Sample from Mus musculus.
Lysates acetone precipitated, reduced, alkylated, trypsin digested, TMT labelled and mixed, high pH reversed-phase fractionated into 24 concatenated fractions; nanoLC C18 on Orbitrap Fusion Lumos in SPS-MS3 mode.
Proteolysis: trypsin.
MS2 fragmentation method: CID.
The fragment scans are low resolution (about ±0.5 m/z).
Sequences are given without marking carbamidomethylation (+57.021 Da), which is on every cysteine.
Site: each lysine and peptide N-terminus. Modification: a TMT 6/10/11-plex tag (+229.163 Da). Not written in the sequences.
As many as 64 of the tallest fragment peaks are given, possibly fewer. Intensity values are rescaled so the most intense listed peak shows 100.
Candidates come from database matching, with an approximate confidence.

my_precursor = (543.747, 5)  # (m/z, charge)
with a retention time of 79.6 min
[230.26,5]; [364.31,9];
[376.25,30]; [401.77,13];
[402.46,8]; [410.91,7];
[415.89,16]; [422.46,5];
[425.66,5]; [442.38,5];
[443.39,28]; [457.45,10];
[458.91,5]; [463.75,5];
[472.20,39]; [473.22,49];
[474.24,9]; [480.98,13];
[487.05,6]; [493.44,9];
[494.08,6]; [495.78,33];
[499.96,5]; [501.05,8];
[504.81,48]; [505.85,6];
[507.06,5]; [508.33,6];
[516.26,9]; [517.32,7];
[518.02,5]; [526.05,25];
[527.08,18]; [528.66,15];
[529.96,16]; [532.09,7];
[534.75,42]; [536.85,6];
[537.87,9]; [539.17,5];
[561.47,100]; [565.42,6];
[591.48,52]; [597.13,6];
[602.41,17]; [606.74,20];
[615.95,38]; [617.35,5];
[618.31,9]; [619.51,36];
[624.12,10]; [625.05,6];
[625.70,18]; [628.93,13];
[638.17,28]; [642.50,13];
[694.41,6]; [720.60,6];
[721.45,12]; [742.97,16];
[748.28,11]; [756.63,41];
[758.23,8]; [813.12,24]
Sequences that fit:
#1 RLQQAQLYPIAIFIKPK, probability 99%
Modifications: only the fixed ones | Theoretical neutral mass: 2713.6979 Da | Share of listed intensity explained: 33% | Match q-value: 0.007 | Protein: Disks large homolog 3 (Dlg3, P70175) | Protein positions: 762-778
Interpreted peaks: 473.22 y2; 534.75 b7++; 756.63 b11++; 615.95 b8++; 495.78 y9+++; 376.25 y1; 638.17 y7++; 813.12 b12++; 602.41 y6++; 742.97 y9++; 415.89 y3++; 474.24 y2 M+1; 694.41 y8++